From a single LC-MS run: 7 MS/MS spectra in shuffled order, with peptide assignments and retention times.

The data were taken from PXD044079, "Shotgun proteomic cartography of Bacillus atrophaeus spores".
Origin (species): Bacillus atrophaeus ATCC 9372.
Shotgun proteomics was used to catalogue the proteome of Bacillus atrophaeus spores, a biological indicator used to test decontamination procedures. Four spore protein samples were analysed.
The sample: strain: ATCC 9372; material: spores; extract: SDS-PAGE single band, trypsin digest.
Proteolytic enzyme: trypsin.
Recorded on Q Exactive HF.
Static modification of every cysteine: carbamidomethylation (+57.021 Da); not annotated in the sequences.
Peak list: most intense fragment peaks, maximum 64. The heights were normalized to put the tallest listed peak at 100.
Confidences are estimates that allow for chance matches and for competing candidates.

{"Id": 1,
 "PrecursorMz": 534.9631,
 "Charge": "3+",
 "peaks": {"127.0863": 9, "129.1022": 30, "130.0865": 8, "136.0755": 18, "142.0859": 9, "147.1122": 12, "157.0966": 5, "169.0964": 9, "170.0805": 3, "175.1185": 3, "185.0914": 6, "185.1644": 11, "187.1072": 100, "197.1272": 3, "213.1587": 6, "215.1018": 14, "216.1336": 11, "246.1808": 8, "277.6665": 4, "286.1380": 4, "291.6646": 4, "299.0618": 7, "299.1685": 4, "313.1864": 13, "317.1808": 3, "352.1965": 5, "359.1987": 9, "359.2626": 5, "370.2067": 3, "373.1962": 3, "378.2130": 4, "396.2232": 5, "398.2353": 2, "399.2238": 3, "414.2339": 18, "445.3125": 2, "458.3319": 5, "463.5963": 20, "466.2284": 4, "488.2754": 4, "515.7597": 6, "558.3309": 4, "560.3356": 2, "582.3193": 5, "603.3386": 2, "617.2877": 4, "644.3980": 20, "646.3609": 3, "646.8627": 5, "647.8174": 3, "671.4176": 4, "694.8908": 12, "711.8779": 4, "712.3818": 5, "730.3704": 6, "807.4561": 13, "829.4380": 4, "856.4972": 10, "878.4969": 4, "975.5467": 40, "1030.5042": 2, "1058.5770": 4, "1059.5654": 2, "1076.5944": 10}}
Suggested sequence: DVPSKTPAYGEVLVK
Conf.: secure
Also possible: n/a
Peak identities: 147.1122 -> y1+ +K | 246.1808 -> y2+ +V | 359.2626 -> y3+ +L | 458.3319 -> y4+ +V | 644.3980 -> y6+ +GE | 807.4561 -> y7+ +Y | 878.4969 -> y8+ +A | 975.5467 -> y9+ +P | 488.2754 -> y9++ | 1076.5944 -> y10+ +T | 646.3609 -> y12++ +SK | 694.8908 -> y13++ +P | 463.5963 -> y13+++ | 215.1018 -> b2+ +DV | 129.1022 -> y1-H2O+ | 130.0865 -> y1-NH3+ | 1058.5770 -> y10-H2O+ | 1059.5654 -> y10-NH3+ | 187.1072 -> a2+ | 157.0966 -> int(PS-CO) | 169.0964 -> int(PA) | 185.0914 -> int(PS) | 197.1272 -> int(VP) | 216.1336 -> int(SK) | 286.1380 -> int(GEV) | 299.1685 -> int(SKT-H2O) | 313.1864 -> int(PSK) | 317.1808 -> int(SKT) | 399.2238 -> int(GEVL) | 414.2339 -> int(PSKT) | 582.3193 -> int(PSKTPA) | 617.2877 -> int(PAYGEV) | 136.0755 -> Y immonium
Another precursor seems to contribute: VINALIAAQR (2+), giving 175.1185 -> y1+ | 213.1587 -> b2+ | 398.2353 -> b4+ | 558.3309 -> y5+ | 671.4176 -> y6+ | 856.4972 -> y8+
Retention time: 67.3 min

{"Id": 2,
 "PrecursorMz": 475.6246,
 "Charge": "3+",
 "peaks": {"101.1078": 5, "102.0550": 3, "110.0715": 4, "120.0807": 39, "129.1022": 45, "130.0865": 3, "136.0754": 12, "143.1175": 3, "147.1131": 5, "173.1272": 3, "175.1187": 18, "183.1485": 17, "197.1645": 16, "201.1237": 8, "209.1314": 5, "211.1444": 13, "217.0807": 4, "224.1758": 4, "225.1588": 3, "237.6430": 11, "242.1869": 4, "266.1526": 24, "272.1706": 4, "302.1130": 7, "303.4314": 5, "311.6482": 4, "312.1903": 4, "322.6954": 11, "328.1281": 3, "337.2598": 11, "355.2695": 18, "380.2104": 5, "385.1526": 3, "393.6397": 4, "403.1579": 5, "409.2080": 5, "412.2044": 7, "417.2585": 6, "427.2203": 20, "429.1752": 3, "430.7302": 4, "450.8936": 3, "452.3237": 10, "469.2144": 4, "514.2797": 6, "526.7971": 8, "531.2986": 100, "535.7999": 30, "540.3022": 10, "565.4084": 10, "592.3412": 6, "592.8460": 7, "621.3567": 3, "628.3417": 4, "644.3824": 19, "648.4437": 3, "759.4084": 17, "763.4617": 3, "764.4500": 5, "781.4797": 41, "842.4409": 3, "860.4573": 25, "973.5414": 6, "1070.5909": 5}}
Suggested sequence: KLLPLTDLGGGGKR
Conf.: secure
Also possible: n/a
Peak identities: 175.1187 -> y1+ +R | 417.2585 -> y4+ +GGK | 209.1314 -> y4++ | 237.6430 -> y5++ +G | 531.2986 -> y6+ +G | 266.1526 -> y6++ | 644.3824 -> y7+ +L | 322.6954 -> y7++ | 759.4084 -> y8+ +D | 380.2104 -> y8++ | 860.4573 -> y9+ +T | 430.7302 -> y9++ | 973.5414 -> y10+ +L | 1070.5909 -> y11+ +P | 535.7999 -> y11++ | 592.3412 -> y12++ +L | 242.1869 -> b2+ +KL | 355.2695 -> b3+ +L | 452.3237 -> b4+ +P | 565.4084 -> b5+ +L | 781.4797 -> b7+ +TD | 842.4409 -> y9-H2O+ | 526.7971 -> y11-H2O++ | 224.1758 -> b2-H2O+ | 225.1588 -> b2-NH3+ | 337.2598 -> b3-H2O+ | 648.4437 -> b6-H2O+ | 764.4500 -> b7-NH3+ | 101.1078 -> a1+ | 183.1485 -> int(LP-CO) | 211.1444 -> int(LP) | 217.0807 -> int(TD) | 312.1903 -> int(PLT) | 427.2203 -> int(PLTD) | 540.3022 -> int(PLTDL) | 592.8460 -> y12++ isotope
Retention time: 57.5 min

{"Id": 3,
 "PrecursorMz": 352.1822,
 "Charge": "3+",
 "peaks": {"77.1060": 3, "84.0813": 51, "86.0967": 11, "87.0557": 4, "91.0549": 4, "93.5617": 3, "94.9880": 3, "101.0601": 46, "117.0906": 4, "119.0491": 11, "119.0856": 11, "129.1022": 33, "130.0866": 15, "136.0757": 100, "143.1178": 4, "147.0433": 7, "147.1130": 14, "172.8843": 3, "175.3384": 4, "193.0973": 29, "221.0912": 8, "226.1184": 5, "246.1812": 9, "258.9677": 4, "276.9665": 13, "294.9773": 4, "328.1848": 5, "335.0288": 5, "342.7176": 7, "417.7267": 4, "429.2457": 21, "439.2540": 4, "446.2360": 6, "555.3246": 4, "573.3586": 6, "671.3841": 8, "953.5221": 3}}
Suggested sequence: YGYNKPNAK
Conf.: secure
Also possible: n/a
Peak identities: 147.1130 -> y1+ +K | 429.2457 -> y4+ +PNA | 671.3841 -> y6+ +NK | 417.7267 -> y7++ +Y | 446.2360 -> y8++ +G | 221.0912 -> b2+ +YG | 129.1022 -> y1-H2O+ | 130.0866 -> y1-NH3+ | 193.0973 -> a2+ | 84.0813 -> K-NH3 immonium | 87.0557 -> N immonium | 136.0757 -> Y immonium
Retention time: 16.7 min

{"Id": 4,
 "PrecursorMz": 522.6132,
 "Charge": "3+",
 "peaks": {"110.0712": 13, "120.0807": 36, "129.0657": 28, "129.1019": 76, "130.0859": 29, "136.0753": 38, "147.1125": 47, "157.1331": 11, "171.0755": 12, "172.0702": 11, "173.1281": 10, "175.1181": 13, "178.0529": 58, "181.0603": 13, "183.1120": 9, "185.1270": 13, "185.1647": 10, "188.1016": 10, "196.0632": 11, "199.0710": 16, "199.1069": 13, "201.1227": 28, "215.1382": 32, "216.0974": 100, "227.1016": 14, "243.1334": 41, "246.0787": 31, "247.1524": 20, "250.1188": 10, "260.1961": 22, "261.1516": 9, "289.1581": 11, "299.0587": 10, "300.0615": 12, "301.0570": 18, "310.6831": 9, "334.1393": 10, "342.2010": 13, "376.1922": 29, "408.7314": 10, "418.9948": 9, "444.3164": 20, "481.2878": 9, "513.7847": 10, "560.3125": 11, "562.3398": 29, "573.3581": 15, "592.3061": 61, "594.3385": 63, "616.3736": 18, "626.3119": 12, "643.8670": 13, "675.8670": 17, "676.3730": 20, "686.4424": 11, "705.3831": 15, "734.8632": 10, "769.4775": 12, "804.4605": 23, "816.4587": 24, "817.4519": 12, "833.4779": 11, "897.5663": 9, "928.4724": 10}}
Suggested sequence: TNYPEKM(ox)LELAIK
Conf.: secure
Also possible: n/a
Peak identities: 147.1125 -> y1+ +K | 260.1961 -> y2+ +I | 444.3164 -> y4+ +LA | 573.3581 -> y5+ +E | 686.4424 -> y6+ +L | 833.4779 -> y7+ +M(ox) | 481.2878 -> y8++ +K | 594.3385 -> y10++ +PE | 675.8670 -> y11++ +Y | 216.0974 -> b2+ +TN | 129.1019 -> y1-H2O+ | 130.0859 -> y1-NH3+ | 769.4775 -> y7-CH4SO+ | 816.4587 -> y7-NH3+ | 408.7314 -> y7-NH3++ | 562.3398 -> y10-CH4SO++ | 643.8670 -> y11-CH4SO++ | 199.0710 -> b2-NH3+ | 188.1016 -> a2+ | 136.0753 -> Y immonium | 676.3730 -> y11++ isotope
Retention time: 69.4 min

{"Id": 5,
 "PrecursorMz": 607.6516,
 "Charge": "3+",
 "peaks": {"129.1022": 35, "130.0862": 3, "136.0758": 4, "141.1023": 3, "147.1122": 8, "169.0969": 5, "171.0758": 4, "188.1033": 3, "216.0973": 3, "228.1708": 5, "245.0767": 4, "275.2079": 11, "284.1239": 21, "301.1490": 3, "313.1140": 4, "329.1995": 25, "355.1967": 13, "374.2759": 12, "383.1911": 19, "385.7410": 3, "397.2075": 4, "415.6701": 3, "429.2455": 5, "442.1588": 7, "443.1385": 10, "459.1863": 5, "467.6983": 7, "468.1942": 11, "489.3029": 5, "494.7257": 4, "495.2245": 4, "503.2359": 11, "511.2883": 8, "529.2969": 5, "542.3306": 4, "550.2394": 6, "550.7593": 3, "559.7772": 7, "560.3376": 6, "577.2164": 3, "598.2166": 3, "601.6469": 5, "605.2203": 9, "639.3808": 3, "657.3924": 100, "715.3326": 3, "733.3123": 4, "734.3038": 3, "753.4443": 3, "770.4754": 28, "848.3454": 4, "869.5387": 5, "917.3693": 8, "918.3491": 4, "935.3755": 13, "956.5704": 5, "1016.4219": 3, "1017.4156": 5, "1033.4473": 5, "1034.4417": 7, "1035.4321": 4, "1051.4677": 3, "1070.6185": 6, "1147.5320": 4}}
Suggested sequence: QSDEYKNSVLPADVKK
Conf.: secure
Also possible: n/a
Peak identities: 147.1122 -> y1+ +K | 275.2079 -> y2+ +K | 374.2759 -> y3+ +V | 489.3029 -> y4+ +D | 560.3376 -> y5+ +A | 657.3924 -> y6+ +P | 329.1995 -> y6++ | 770.4754 -> y7+ +L | 385.7410 -> y7++ | 869.5387 -> y8+ +V | 956.5704 -> y9+ +S | 1070.6185 -> y10+ +N | 216.0973 -> b2+ +QS | 1051.4677 -> b9+ | 129.1022 -> y1-H2O+ | 130.0862 -> y1-NH3+ | 542.3306 -> y5-H2O+ | 639.3808 -> y6-H2O+ | 753.4443 -> y7-NH3+ | 313.1140 -> b3-H2O+ | 442.1588 -> b4-H2O+ | 443.1385 -> b4-NH3+ | 605.2203 -> b5-H2O+ | 733.3123 -> b6-H2O+ | 734.3038 -> b6-NH3+ | 848.3454 -> b7-NH3+ | 935.3755 -> b8-NH3+ | 467.6983 -> b8-H2O++ | 468.1942 -> b8-NH3++ | 1033.4473 -> b9-H2O+ | 1034.4417 -> b9-NH3+ | 1147.5320 -> b10-NH3+ | 715.3326 -> b13-H2O++ | 188.1033 -> a2+ | 601.6469 -> p-H2O+++ | 141.1023 -> int(PA-CO) | 169.0969 -> int(PA) | 228.1708 -> int(VK) | 245.0767 -> int(DE) | 284.1239 -> int(PAD) | 301.1490 -> int(NSV) | 383.1911 -> int(PADV) | 397.2075 -> int(LPAD) | 429.2455 -> int(KNSV) | 511.2883 -> int(PADVK) | 136.0758 -> Y immonium
Retention time: 40.4 min

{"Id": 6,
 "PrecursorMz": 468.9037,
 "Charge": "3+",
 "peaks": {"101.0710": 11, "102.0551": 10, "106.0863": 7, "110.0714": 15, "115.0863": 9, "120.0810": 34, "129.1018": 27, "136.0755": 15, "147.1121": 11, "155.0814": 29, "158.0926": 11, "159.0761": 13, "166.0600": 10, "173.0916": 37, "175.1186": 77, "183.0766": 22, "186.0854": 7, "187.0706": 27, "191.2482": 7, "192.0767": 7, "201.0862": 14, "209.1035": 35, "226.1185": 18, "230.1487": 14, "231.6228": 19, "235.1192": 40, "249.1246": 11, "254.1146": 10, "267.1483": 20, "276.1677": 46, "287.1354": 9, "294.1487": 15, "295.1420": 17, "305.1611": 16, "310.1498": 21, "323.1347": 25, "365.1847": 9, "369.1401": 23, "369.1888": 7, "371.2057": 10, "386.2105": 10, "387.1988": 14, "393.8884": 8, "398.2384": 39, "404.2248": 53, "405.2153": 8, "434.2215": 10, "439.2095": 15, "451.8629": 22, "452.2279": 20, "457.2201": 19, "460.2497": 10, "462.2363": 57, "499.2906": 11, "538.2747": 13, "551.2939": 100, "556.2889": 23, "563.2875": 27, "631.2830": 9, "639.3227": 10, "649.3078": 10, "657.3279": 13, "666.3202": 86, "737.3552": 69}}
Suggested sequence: AHTFVTGQTPAM(ox)K
Conf.: secure
Also possible: n/a
Peak identities: 147.1121 -> y1+ +K | 294.1487 -> y2+ +M(ox) | 365.1847 -> y3+ +A | 462.2363 -> y4+ +P | 231.6228 -> y4++ | 563.2875 -> y5+ +T | 209.1035 -> b2+ +AH | 310.1498 -> b3+ +T | 457.2201 -> b4+ +F | 556.2889 -> b5+ +V | 657.3279 -> b6+ +T | 129.1018 -> y1-H2O+ | 230.1487 -> y2-CH4SO+ | 398.2384 -> y4-CH4SO+ | 499.2906 -> y5-CH4SO+ | 439.2095 -> b4-H2O+ | 538.2747 -> b5-H2O+ | 639.3227 -> b6-H2O+ | 287.1354 -> int(TGQ) | 405.2153 -> int(FVTG) | 101.0710 -> Q immonium | 110.0714 -> H immonium | 120.0810 -> F immonium
Another precursor seems to contribute: EAADFQTR (2+), giving 175.1186 -> y1+ | 201.0862 -> b2+ | 276.1677 -> y2+ | 404.2248 -> y3+ | 551.2939 -> y4+ | 666.3202 -> y5+ | 737.3552 -> y6+
Retention time: 29.8 min

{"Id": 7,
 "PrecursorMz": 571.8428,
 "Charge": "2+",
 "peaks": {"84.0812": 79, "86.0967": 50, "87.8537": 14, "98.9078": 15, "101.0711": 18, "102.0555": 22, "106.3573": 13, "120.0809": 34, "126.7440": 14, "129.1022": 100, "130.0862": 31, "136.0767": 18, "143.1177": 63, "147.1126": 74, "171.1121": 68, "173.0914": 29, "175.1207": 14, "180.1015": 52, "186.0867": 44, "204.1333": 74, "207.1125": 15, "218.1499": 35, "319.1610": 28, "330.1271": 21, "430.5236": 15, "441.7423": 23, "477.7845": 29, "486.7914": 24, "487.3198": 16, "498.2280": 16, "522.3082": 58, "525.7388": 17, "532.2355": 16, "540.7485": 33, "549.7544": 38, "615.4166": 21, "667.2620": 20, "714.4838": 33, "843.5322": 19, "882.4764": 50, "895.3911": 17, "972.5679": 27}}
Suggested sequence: VAEEVKALGVK
Conf.: secure
Also possible: n/a
Peak identities: 147.1126 -> y1+ +K | 487.3198 -> y5+ | 615.4166 -> y6+ +K | 714.4838 -> y7+ +V | 843.5322 -> y8+ +E | 972.5679 -> y9+ +E | 486.7914 -> y9++ | 522.3082 -> y10++ +A | 171.1121 -> b2+ +VA | 129.1022 -> y1-H2O+ | 130.0862 -> y1-NH3+ | 477.7845 -> y9-H2O++ | 143.1177 -> a2+ | 330.1271 -> int(AEE) | 84.0812 -> K-NH3 immonium | 86.0967 -> L/I immonium | 102.0555 -> E immonium
Retention time: 45.2 min